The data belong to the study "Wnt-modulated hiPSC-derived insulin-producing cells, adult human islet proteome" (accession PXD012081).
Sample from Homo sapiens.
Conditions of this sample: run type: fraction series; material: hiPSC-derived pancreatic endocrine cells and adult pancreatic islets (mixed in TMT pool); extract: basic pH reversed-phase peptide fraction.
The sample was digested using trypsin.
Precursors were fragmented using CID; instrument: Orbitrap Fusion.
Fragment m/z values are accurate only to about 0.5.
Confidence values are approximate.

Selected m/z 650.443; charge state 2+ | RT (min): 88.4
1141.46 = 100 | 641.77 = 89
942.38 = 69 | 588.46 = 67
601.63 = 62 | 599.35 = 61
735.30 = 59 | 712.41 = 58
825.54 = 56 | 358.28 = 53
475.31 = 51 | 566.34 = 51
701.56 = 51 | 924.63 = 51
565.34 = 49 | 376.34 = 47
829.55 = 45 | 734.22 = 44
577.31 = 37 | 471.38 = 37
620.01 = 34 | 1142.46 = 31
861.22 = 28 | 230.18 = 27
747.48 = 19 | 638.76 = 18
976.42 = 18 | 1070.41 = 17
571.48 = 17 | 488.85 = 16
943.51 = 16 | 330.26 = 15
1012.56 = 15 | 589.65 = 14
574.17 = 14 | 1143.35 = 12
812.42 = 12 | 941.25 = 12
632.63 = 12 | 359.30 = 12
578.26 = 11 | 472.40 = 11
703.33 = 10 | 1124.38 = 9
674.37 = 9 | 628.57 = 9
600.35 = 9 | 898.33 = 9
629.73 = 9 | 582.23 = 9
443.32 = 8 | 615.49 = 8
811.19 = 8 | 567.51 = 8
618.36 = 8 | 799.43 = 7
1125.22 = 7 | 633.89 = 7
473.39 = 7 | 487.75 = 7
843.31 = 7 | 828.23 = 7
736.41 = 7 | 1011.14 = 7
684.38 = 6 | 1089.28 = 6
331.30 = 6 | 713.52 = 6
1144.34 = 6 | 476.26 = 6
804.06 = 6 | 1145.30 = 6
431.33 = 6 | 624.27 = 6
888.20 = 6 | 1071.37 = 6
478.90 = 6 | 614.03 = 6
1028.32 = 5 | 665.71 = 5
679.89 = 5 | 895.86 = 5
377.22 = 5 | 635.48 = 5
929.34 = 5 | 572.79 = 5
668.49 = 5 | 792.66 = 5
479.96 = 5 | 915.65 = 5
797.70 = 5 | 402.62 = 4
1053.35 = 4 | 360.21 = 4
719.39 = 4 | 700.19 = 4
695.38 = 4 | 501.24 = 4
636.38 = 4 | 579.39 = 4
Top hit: [+229.1629]-QLQIIVK[+229.1629], very high, 99%
Modifications: a TMT 6/10/11-plex tag on the N-terminus and a TMT 6/10/11-plex tag on K7
Intensity explained: 41%
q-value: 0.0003
Protein's organism: Homo sapiens
Matched peaks: {"precursor-H2O²⁺": 641.77, "y3": 588.46, "b3": 599.35, "b4": 712.41, "b5": 825.54, "b1": 358.28, "y2": 475.31, "y4": 701.56, "b6": 924.63, "y1": 376.34, "y5": 829.55, "b2": 471.38, "a3 or y3-NH3": 571.48, "a1": 330.26, "y3+i": 589.65, "b2+i": 472.40, "b3+i": 600.35, "b3-NH3": 582.23, "a2": 443.32, "b4+i": 713.52, "y2+i": 476.26, "y1+i": 377.22, "b4-NH3": 695.38}